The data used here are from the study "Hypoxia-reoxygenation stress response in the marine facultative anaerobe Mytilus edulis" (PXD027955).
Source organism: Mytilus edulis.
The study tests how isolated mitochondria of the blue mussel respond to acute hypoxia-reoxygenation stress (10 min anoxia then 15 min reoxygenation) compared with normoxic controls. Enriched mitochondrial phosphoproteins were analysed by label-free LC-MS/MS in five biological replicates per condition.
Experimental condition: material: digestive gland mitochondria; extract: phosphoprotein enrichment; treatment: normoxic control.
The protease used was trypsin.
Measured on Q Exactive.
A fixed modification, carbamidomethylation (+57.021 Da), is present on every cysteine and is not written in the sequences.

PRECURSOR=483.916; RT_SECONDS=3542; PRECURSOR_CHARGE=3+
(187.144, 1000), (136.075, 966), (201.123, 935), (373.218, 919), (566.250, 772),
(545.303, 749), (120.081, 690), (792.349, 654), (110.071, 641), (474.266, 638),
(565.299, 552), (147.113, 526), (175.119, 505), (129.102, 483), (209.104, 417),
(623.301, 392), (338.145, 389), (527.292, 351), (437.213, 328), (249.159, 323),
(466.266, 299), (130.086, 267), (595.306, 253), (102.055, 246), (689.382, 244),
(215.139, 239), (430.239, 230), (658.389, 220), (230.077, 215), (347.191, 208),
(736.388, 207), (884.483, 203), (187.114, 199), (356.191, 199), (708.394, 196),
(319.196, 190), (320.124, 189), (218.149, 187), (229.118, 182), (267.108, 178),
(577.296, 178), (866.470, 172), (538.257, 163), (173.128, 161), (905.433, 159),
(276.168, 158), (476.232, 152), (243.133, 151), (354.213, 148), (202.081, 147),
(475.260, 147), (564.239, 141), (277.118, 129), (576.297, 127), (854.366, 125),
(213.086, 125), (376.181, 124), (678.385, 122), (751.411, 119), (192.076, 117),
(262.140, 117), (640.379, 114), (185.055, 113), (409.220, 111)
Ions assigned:
ion	m/z
y1	175.119
y2	276.168
y3	373.218
y3²⁺	187.114
y4	474.266
y5	545.303
y6	658.389
y8	884.483
b2	229.118
b4	437.213
b5	566.250
b7	792.349
b8	905.433
y3-NH3	356.191
y5-H2O	527.292
y6-H2O	640.379
y8-H2O	866.470
a2	201.123
a4	409.220
int AH	209.104
int EL-CO	215.139
int EL	243.133
int HE	267.108
int AHE	338.145
imm(E)	102.055
imm(H)	110.071
Putative peptide: DIAHEPELATPTR (99%)
Chemical formula: C62H100N18O22; Share of listed intensity explained: 49%; Backbone bonds with an ion: 9 of 12; Measured neutral mass: 1448.726 Da; Stretches of unproven order: D1-I2, A3-H4, P6-E7